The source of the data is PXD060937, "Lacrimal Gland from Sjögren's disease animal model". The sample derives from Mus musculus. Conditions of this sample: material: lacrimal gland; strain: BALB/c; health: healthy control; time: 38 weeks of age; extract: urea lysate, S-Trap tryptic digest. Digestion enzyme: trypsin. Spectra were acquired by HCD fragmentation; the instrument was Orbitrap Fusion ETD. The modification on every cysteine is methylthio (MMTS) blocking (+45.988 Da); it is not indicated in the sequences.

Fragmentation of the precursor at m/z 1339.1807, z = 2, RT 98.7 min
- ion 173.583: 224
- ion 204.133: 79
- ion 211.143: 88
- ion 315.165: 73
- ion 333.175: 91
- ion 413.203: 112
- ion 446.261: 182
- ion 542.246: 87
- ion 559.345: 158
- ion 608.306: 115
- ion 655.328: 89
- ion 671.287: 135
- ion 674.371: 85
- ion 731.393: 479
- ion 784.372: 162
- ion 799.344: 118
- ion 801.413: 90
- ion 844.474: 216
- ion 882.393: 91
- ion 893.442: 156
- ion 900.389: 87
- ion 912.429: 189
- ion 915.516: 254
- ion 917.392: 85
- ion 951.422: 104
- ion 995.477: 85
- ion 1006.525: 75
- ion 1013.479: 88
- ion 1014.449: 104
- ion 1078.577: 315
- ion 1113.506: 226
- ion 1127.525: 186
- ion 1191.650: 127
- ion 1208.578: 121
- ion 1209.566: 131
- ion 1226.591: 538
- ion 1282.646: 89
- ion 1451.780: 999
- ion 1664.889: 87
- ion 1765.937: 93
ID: IPVTDEEQTNVPYIYAIGDILEGK - near certain
Modified residues: none | Elemental formula: C121H189N27O41 | Calculated monoisotopic mass: 2676.3534 Da | Error: -2.5 ppm | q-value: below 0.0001 | Taxon: Mus musculus | Measured neutral mass: 2676.347 Da
Marked peaks: 1451.780 = y13 | 1226.591 = b11 | 731.393 = y7 | 1078.577 = y10 | 915.516 = y9 | 844.474 = y8 | 912.429 = b8 | 1127.525 = b10 | 446.261 = y4 | 784.372 = b7 | 559.345 = y5 | 671.287 = int(PVTDEE) | 1209.566 = b11-NH3 | 1208.578 = b11-H2O | 608.306 = int(PYIYA) | 413.203 = int(PVTD) | 1765.937 = y16 | 333.175 = y3 | 1282.646 = y23++ | 655.328 = b6 | 1013.479 = b9 | 211.143 = b2 | 1664.889 = y15 | 542.246 = int(PVTDE) | 674.371 = y6 | 995.477 = b9-H2O | 204.133 = y2 | 315.165 = y3-H2O